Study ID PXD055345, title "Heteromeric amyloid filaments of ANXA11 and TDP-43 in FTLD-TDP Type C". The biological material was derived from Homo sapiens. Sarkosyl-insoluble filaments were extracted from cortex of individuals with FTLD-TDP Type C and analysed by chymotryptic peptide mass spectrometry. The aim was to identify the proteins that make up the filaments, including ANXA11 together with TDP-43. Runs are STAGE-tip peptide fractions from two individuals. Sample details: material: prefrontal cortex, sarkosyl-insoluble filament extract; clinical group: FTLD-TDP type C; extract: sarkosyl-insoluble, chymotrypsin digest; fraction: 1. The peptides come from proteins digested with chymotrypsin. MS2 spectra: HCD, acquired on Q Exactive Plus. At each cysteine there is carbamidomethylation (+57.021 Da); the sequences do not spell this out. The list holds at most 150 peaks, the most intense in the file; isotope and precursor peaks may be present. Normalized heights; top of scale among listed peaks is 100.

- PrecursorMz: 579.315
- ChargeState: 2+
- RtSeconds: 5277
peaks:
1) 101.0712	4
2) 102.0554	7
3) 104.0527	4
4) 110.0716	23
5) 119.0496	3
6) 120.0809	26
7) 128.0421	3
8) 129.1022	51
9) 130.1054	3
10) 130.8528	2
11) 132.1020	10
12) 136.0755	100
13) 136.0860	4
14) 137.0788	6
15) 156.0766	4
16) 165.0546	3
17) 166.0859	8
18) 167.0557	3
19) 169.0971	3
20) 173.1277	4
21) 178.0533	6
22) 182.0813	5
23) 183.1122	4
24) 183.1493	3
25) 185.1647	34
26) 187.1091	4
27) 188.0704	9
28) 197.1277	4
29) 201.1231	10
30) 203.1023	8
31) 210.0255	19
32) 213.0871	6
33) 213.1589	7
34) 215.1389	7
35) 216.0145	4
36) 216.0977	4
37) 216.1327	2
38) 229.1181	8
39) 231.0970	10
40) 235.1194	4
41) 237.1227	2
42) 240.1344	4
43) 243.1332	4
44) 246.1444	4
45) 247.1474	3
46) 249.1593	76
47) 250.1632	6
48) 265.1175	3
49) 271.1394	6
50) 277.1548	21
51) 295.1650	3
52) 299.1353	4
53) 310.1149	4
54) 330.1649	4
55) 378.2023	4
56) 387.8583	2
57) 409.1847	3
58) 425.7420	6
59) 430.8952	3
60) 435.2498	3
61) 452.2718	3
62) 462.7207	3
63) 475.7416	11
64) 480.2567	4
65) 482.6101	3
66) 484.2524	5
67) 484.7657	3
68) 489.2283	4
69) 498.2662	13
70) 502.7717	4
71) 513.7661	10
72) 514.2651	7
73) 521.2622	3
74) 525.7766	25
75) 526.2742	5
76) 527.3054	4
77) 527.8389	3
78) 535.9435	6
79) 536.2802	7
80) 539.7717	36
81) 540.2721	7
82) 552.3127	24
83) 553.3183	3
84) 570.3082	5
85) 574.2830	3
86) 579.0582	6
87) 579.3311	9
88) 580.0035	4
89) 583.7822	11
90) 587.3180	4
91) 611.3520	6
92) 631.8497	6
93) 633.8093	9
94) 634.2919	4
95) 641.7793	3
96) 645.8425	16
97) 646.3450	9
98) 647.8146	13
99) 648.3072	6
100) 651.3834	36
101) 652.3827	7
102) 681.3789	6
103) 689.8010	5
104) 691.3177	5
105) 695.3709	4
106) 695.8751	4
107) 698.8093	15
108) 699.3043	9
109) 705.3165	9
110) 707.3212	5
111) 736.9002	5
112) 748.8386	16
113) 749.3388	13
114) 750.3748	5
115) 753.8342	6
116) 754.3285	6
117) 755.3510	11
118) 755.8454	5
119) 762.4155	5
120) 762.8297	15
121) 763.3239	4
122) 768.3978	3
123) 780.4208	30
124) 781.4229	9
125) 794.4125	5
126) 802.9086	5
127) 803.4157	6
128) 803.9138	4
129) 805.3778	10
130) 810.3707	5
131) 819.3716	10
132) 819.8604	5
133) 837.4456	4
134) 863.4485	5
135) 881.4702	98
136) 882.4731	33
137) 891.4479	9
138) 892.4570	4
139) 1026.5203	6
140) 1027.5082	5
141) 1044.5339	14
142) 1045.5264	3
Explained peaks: 132.1020 y1, 295.1650 y2, 552.3127 y4, 651.3834 y5, 780.4208 y6, 881.4702 y7, 1044.5339 y8, 277.1548 b2, 378.2023 b3, 1026.5203 b8, 513.7661 b8²⁺, 762.4155 y6-H2O, 1027.5082 y8-NH3, 489.2283 b4-H2O, 249.1593 a2, 570.3082 precursor-H2O²⁺, 330.1649 internal TEV, 102.0554 imm. E, 136.0755 imm. Y, 137.0788 imm. Y 13C, 250.1632 a2 13C, 514.2651 b8²⁺ 13C, 553.3183 y4 13C, 652.3827 y5 13C, 781.4229 y6 13C, 882.4731 y7 13C
Ranked matches: {"LYTEVTRYL": 0.99}
Monoisotopic mass: 1156.6128 Da
Matched intensity: 39%
Backbone bonds with an ion: 7 of 8
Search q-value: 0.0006